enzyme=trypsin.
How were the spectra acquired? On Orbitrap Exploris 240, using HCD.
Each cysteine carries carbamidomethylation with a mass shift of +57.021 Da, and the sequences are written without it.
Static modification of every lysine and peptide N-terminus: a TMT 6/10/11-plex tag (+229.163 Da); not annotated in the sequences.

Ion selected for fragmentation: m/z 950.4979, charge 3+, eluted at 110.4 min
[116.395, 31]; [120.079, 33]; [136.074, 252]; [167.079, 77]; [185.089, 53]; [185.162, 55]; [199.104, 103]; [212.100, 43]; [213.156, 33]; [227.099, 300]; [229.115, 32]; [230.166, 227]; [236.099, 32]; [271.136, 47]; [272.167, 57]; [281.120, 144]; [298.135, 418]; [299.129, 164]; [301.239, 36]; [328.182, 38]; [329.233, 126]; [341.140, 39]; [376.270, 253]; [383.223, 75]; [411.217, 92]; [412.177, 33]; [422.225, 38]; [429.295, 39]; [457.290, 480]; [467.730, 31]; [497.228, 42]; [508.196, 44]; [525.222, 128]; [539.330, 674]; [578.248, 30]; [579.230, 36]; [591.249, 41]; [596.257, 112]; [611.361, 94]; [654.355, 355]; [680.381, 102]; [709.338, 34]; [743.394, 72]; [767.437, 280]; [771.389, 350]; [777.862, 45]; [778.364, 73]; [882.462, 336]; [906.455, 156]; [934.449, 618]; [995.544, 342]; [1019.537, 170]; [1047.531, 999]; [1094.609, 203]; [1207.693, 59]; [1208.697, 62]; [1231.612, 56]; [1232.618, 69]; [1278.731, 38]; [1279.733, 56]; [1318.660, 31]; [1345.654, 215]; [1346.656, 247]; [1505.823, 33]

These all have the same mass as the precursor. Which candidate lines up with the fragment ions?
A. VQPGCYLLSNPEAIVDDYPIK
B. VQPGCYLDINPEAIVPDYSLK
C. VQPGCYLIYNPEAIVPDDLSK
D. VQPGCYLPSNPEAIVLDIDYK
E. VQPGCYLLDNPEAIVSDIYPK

Answer: D, VQPGCYLPSNPEAIVLDIDYK. b and y ions that find a matching peak: 7 for A, 7 for B, 7 for C, 17 for D and 7 for E.

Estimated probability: 99%
Fragment matches:
136.074  Imm-Y
167.079  PS-H2O internal
185.089  PS internal
185.162  IV-CO internal
199.104  PE-CO internal
212.100  NP internal
213.156  IV internal
227.099  PE internal
229.115  LD internal
230.166  tag ion
281.120  PSN-H2O internal
298.135  PEA internal
299.129  PSN internal
301.239  a1
328.182  VLD internal
329.233  b1
341.140  NPE internal
376.270  y1
411.217  PEAI internal
412.177  NPEA internal
429.295  a2
457.290  b2
525.222  PSNPE internal
539.330  y2
591.249  PGCYL internal
596.257  PSNPEA internal
611.361  b4
654.355  y3
743.394  a5
767.437  y4
771.389  b5
882.462  y5
906.455  a6
934.449  b6
995.544  y6
1019.537  a7
1047.531  b7
1094.609  y7
1207.693  y8
1208.697  y8+i
1231.612  b9
1232.618  b9+i
1278.731  y9
1279.733  y9+i
1345.654  b10
1346.656  b10+i